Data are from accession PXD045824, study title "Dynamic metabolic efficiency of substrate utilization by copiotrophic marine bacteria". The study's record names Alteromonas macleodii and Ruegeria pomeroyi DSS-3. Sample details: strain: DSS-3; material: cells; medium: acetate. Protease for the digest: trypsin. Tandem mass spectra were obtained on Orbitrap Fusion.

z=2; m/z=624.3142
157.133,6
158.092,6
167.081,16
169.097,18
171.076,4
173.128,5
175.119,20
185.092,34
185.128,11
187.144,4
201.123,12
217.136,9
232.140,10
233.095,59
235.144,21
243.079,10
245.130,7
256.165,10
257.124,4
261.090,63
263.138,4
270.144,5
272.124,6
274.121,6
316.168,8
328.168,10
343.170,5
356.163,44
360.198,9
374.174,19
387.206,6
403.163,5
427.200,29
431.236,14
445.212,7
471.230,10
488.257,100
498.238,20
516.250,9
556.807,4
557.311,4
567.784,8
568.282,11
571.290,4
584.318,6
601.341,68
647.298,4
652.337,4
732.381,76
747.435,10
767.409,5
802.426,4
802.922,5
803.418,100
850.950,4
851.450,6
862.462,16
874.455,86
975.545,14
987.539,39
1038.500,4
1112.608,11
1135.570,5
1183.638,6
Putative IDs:
* EMLAAMLGAQGR (confidence 0.99)
Calculated mass: 1246.6162 Da | Precursor error: -1.9 ppm | Matched intensity: 76% | Backbone bonds with an ion: 10 of 11 | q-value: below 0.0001
Explained peaks:
m/z 488.257: y5
m/z 803.418: y8
m/z 874.455: y9
m/z 732.381: y7
m/z 601.341: y6
m/z 261.090: b2
m/z 233.095: a2
m/z 356.163: b3-H2O
m/z 987.539: y10
m/z 427.200: b4-H2O
m/z 498.238: b5-H2O
m/z 175.119: y1
m/z 374.174: b3
m/z 431.236: y4
m/z 185.128: internal-LA
m/z 256.165: internal-LAA
m/z 243.079: b2-H2O
m/z 232.140: y2
m/z 471.230: y5-NH3
m/z 217.136: internal-ML-CO
m/z 516.250: b5
m/z 360.198: y3
m/z 316.168: internal-MLA
m/z 245.130: internal-ML
m/z 445.212: b4
m/z 387.206: internal-MLAA
m/z 158.092: y1-NH3
m/z 584.318: y6-NH3
m/z 274.121: internal-AAM
m/z 157.133: internal-LA-CO
m/z 343.170: y3-NH3
m/z 257.124: internal-GAQ